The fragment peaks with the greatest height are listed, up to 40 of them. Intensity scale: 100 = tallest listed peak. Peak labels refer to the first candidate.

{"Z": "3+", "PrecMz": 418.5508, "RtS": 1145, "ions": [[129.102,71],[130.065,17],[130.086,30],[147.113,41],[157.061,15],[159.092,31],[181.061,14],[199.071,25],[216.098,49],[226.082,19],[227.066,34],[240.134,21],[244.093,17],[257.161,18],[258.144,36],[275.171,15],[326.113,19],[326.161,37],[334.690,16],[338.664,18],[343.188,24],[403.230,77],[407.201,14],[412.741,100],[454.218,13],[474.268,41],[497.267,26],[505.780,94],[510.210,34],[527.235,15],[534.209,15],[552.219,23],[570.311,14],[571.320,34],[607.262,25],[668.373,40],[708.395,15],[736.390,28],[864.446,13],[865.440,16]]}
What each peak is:
m/z 147.113: y1
m/z 275.171: y2
m/z 403.230: y4
m/z 474.268: y5
m/z 571.320: y6
m/z 668.373: y7
m/z 334.690: y7^2
m/z 412.741: y8^2
m/z 505.780: y9^2
m/z 244.093: b2
m/z 129.102: y1-H2O
m/z 130.086: y1-NH3
m/z 257.161: y2-H2O
m/z 258.144: y2-NH3
m/z 497.267: y9-NH3^2
m/z 226.082: b2-H2O
m/z 227.066: b2-NH3
m/z 216.098: a2
m/z 343.188: int. WR
m/z 159.092: imm. W
Rank 1: NEWRPPAGAQK
P(correct): 0.99
Modifications: none
Elemental formula: C55H84N18O16
Mass error: -0.6 ppm
Share of listed intensity explained: 67%
Cleavages seen: 8 of 10
Neutral mass: 1252.631 Da
Order not shown by the fragments: N1-E2, G8-A9

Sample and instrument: Recorded for this sample: run type: standard. How were the ions fragmented? By HCD. These are synthetic peptides, not a digest.